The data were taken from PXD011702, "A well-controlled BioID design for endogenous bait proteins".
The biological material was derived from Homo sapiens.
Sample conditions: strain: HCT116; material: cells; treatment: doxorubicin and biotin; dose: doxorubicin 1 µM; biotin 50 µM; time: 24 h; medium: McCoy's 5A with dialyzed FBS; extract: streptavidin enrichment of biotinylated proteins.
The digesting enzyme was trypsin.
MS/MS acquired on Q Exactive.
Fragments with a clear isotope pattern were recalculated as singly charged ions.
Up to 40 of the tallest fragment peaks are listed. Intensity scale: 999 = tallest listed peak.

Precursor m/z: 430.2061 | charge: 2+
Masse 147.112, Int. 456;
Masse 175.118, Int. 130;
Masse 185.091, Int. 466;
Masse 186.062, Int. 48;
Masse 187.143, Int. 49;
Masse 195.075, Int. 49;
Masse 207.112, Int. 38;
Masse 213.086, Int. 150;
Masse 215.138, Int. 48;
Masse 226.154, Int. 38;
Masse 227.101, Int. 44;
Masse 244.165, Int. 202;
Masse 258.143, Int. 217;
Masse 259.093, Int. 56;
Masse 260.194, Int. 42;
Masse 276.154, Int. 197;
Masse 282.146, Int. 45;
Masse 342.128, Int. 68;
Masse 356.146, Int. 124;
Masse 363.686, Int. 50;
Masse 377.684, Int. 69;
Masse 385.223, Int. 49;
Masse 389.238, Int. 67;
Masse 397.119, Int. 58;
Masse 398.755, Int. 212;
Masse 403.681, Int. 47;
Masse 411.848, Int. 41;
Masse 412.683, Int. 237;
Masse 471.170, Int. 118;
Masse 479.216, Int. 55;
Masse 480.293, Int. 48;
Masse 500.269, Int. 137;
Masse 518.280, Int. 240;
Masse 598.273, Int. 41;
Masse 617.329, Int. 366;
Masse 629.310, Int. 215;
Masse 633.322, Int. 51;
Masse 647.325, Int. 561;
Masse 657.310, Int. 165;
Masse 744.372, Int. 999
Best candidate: DPEEIEK
How sure: 90%
Other candidates: DPEELEK (5%)
Molecular formula: C36H58N8O16; Precursor mass error: +0.7 ppm; Share of listed intensity explained: 68%; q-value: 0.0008; Neutral mass: 858.398 Da; Order not shown by the fragments: none
Annotation, taking the likeliest candidate:
- y1, 147.11
- a2, 185.09
- b2-H2O, 195.08
- b2, 213.09
- int PE, 227.10
- y2-H2O, 258.14
- int EE, 259.09
- y2, 276.15
- b3, 342.13
- int PEE, 356.15
- y6-H2O²⁺, 363.69
- y3, 389.24
- b4, 471.17
- y4-H2O, 500.27
- y4, 518.28
- int PEEIE, 598.27
- y5-H2O, 629.31
- y5, 647.33
- y6, 744.37